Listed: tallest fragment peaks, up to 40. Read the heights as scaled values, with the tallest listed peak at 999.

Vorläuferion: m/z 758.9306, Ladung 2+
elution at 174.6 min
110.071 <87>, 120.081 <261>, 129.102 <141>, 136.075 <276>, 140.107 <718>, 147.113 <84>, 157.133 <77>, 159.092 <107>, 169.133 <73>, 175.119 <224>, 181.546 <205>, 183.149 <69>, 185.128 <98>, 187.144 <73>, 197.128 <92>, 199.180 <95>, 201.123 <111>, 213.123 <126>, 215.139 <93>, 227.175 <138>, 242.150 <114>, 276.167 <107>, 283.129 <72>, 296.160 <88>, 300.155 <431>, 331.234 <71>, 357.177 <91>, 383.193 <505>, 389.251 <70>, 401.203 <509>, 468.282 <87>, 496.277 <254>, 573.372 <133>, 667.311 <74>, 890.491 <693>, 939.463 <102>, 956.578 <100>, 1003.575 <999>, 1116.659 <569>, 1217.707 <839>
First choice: DK[+56.0262]TIIMWK[+56.0262]LTR
Confidence: 90%
Also possible: n/a
Molecular formula: C70H117N17O18S
Calculated mass: 1515.8483 Da
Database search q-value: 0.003
Observed mass: 1515.847 Da
Identified fragments: y1+ 175.119, y2+ 276.167, y3+ 389.251, y4+ 573.372, y6+ 890.491, y7+ 1003.575, y8+ 1116.659, y9+ 1217.707, b2+ 300.155, b3+ 401.203, b2-NH3+ 283.129, b3-H2O+ 383.193, b4-H2O+ 496.277, TI-CO internal 187.144, TI-H2O internal 197.128, II-CO internal 199.180, TI internal 215.139, II internal 227.175, W immonium 159.092

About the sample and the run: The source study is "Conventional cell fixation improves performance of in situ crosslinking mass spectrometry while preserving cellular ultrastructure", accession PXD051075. The study's record names Escherichia coli and Homo sapiens. Protease used: trypsin. Instrument used: Orbitrap Eclipse. Fragmentation used: HCD.